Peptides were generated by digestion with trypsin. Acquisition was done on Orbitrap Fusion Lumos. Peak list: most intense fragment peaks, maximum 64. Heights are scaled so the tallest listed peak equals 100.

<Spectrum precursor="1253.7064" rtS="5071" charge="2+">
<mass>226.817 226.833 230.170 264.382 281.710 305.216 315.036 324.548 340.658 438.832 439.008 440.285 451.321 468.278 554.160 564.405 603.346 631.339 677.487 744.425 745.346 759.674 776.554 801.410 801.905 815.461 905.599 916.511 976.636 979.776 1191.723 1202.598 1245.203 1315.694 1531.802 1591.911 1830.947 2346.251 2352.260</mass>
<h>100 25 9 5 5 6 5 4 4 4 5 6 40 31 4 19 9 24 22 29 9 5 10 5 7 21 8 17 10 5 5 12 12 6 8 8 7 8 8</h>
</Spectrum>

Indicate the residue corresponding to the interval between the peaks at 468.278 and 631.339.
The observed gap, 163.061, agrees with the residue mass of tyrosine (Y), 163.063.

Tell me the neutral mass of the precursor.
The m/z less the proton mass (1.00728), all multiplied by 2, is 2505.398 Da.

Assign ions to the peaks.
451.321 (y1 +K(+304.21)) | 564.405 (y2 +L) | 677.487 (y3 +L) | 776.554 (y4 +V) | 905.599 (y5 +E) | 976.636 (y6 +A) | 1191.723 (y8 +SQ) | 468.278 (b1 +(+304.21)-Y) | 631.339 (b2 +Y) | 744.425 (b3 +L) | 815.461 (b4 +A) | 916.511 (b5 +T) | 1202.598 (b9) | 1315.694 (b10 +I) | 440.285 (a1) | 603.346 (a2) | 1245.203 (precursor-NH3++) | 305.216 (intact tag)

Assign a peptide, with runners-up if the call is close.
(+304.21)-YYLATGGGDISQAEVLLK(+304.21)
Confidence in the match: 99%
Other possibilities: none close